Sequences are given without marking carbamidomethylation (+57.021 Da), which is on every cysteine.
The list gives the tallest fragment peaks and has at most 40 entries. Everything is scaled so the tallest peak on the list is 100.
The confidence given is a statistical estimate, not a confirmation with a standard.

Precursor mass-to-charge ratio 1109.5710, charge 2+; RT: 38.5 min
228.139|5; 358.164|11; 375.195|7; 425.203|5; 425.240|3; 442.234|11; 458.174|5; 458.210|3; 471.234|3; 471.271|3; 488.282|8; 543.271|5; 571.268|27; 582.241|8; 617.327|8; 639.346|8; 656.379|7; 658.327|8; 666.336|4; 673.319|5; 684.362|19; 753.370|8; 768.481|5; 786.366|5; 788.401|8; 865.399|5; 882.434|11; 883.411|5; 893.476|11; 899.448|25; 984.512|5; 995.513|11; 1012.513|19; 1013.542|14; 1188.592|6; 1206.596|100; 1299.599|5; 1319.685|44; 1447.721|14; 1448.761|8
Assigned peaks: y3 375.20 | y4 488.28 | y5 617.33 | y7 893.48 | y10 1206.60 | y11 1319.69 | y12 1447.72 | b4 442.23 | b5 571.27 | b6 684.36 | b8 899.45 | b9 1012.51 | y10-H2O 1188.59 | b4-NH3 425.20 | b6-H2O 666.34 | b7-H2O 753.37 | b8-NH3 882.43 | b9-NH3 995.51
Peptide call: INVDEISQLPSEYLELAER
ID confidence: 90%
PTMs: none
Molecular formula: C97H156N24O35
Calculated monoisotopic mass: 2217.1165 Da
Intensity explained: 71%
Bonds covered: 10 of 18

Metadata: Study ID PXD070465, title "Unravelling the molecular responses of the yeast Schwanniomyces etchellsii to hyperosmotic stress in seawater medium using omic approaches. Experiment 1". The sample: organism: Schwanniomyces etchellsii; strain: CECT 11406; material: yeast cells. The proteins underwent trypsin digestion. Recorded on TripleTOF 6600+.